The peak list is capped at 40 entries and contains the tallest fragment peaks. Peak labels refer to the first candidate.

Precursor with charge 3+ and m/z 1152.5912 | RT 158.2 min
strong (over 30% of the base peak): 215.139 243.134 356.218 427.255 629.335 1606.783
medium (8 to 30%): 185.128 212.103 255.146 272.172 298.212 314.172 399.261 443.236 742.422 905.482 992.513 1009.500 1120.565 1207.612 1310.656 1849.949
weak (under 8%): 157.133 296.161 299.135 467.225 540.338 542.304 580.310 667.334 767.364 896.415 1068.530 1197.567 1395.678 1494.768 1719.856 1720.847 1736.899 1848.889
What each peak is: y(2) at 272.172, y(4) at 443.236, y(5) at 542.304, y(6) at 629.335, y(7) at 742.422, y(8) at 905.482, y(9) at 992.513, y(10) at 1120.565, y(11) at 1207.612, y(13) at 1395.678, y(15) at 1606.783, y(16) at 1719.856, y(17) at 1848.889, b(2) at 243.134, b(3) at 356.218, b(4) at 427.255, b(5) at 540.338, b(14) at 1494.768, b(16) at 1736.899, y(2)-17 at 255.146, a(2) at 215.139, a(4) at 399.261, int IA-28 at 157.133, int IA at 185.128, int PN at 212.103, int EIA-18 at 296.161, int IAL at 298.212, int PNS at 299.135, int EIA at 314.172, int SHIE at 467.225, y(16)+i at 1720.847
Peptide: IEIALSTLNDSLSHIEIPNSTSQSYISVGNPR [very high]
Modifications: none | Mass error: -1.8 ppm | Share of listed intensity explained: 89% | Cleavages seen: 18 of 31 | Source protein: Universal stress protein F (uspF, B4EVN0) | Location: 65-96 | Neutral mass: 3454.752 Da | Order not shown by the fragments: I1-E2, S6-H14, P18-N19, S20-T21, G29-N30, P31-R32

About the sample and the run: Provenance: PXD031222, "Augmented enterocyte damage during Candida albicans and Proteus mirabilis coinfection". Species in the dataset: Candida albicans and Proteus mirabilis HI4320. Sample conditions: strain: HI4320; medium: KBM cell culture medium; treatment: none (unconditioned medium); time: 5 h. Protein cleavage by trypsin. The measurements were made on Q Exactive HF.